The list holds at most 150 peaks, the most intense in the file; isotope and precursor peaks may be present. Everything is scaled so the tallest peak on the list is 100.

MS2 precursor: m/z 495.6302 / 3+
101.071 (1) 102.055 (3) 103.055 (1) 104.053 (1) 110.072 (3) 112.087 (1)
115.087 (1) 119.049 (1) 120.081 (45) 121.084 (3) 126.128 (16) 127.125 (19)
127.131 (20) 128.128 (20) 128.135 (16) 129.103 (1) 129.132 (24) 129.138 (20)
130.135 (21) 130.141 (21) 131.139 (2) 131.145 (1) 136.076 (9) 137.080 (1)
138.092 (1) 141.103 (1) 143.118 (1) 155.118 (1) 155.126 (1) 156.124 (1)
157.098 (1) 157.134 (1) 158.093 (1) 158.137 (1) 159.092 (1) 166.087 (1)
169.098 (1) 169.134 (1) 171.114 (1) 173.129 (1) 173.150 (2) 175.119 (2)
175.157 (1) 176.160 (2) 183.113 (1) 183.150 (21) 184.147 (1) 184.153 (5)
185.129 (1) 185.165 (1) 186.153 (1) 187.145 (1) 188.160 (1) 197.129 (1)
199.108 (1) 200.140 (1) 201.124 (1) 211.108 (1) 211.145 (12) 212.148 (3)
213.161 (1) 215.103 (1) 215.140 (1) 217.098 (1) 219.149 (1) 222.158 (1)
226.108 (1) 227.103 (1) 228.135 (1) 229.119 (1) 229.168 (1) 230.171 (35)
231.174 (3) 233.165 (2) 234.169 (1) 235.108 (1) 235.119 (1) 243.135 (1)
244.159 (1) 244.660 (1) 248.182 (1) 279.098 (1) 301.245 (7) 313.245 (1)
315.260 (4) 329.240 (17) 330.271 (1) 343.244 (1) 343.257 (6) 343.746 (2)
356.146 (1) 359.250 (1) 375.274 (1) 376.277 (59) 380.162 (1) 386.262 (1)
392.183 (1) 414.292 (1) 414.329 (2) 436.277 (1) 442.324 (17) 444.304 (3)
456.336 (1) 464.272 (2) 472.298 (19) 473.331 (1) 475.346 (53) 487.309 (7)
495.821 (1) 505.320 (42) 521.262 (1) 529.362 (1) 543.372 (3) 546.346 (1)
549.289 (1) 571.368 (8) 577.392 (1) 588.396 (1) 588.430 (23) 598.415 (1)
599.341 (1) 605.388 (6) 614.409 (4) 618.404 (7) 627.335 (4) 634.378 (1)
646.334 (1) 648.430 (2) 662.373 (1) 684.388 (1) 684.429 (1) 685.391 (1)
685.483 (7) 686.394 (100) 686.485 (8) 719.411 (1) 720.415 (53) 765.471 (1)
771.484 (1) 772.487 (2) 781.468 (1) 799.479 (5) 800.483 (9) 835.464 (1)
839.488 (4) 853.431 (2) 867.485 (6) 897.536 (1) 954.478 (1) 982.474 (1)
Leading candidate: (+229.16)-VIYDFIEK(+229.16) (high, 99%)
Theoretical neutral mass: 1483.8692 Da
Explained intensity: 58%
Cleavages seen: 7 of 7
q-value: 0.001
Organism: Homo sapiens
Observed mass: 1483.869 Da
Peak annotations:
m/z 376.28: y1
m/z 720.42: b4
m/z 120.08: imm(F)
m/z 505.32: y2
m/z 230.17: cleaved tag
m/z 129.13: tag reporter
m/z 130.14: tag reporter
m/z 130.14: tag reporter
m/z 128.13: tag reporter
m/z 129.14: tag reporter
m/z 127.13: tag reporter
m/z 127.13: tag reporter
m/z 442.32: b2
m/z 329.24: b1
m/z 126.13: tag reporter
m/z 128.14: tag reporter
m/z 136.08: imm(Y)
m/z 487.31: y2-H2O
m/z 618.40: y3
m/z 301.25: a1
m/z 867.49: b5
m/z 605.39: b3
m/z 839.49: a5
m/z 231.17: cleaved tag iso1
m/z 102.06: imm(E)
m/z 121.08: imm(F) iso1
m/z 414.33: a2
m/z 131.14: tag reporter
m/z 279.10: internal YD
m/z 244.16: y2-H2O^2
m/z 215.14: internal IE-CO
m/z 577.39: a3
m/z 131.15: tag reporter
m/z 359.25: y1-NH3
m/z 392.18: internal IYD
m/z 243.14: internal IE
m/z 765.47: y4
m/z 244.66: y2-H2O^2 iso1
m/z 137.08: imm(Y) iso1

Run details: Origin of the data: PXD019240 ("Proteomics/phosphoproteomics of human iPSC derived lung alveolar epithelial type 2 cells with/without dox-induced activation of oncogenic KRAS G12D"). The sample was obtained from Homo sapiens. Sample conditions: strain: iPSC line with NKX2-1 GFP and SFTPC tdTomato reporters; material: iPSC-derived alveolar epithelial type 2 cells; genotype: doxycycline-inducible KRAS G12D in AAVS1; extract: whole proteome; tmt mix: doxycycline vs vehicle. The proteins underwent trypsin digestion. Instrument = Q Exactive HF-X. The software merged each recognised isotope cluster into one peak at charge 1.